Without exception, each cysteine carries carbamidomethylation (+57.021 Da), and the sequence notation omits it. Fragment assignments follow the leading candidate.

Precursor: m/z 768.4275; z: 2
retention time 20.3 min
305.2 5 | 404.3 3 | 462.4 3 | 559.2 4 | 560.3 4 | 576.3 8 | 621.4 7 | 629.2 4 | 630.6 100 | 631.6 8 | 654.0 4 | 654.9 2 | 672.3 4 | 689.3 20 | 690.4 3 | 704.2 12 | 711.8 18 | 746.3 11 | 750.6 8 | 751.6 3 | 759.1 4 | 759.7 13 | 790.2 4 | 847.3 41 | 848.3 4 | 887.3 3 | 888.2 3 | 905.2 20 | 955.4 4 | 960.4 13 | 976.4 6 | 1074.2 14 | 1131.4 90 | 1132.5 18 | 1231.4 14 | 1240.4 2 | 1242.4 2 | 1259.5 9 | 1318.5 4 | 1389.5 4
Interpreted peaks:
m/z 305.2: y_3 +SAK
m/z 404.3: y_4 +V
m/z 560.3: y_6 +GV
m/z 746.3: y_8 +DA
m/z 847.3: y_9 +T
m/z 960.4: y_10 +I
m/z 1074.2: y_11 +N
m/z 1131.4: y_12 +G
m/z 1259.5: y_13 +K
m/z 630.6: y_13++
m/z 711.8: y_14++ +Y
m/z 576.3: b_5
m/z 689.3: b_6 +I
m/z 790.2: b_7 +T
m/z 905.2: b_8 +D
m/z 976.4: b_9 +A
m/z 1231.4: b_12 +GVV
m/z 1318.5: b_13 +S
m/z 1389.5: b_14 +A
m/z 1242.4: y_13-NH3
m/z 559.2: b_5-NH3
m/z 672.3: b_6-NH3
m/z 887.3: b_8-H2O
m/z 888.2: b_8-NH3
m/z 690.4: b_6 isotope
m/z 848.3: y_9 isotope
Top candidate: LYKGNITDAGVVSAK
Confidence: 0.99
Monoisotopic mass: 1534.8355 Da | Mass error: +3.2 ppm | Cleavages seen: 13 of 14 | Organism: Trichococcus patagoniensis | Order taken from the database: G10-V11

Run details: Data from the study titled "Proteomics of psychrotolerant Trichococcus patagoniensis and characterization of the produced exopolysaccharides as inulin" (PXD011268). The sample comes from Trichococcus patagoniensis. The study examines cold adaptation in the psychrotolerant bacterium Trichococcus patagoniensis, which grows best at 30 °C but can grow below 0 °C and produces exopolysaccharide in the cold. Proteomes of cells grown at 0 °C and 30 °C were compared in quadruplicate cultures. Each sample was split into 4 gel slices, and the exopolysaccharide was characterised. Conditions of this sample: strain: DSM 18806T; material: cells; treatment: growth at 30 °C; extract: French press lysate, in-gel tryptic digest; fraction: gel slice b. The digesting enzyme was trypsin. MS instrument: LTQ Orbitrap | fragmentation: CID. MS2 resolution: low (0.5 m/z tolerance).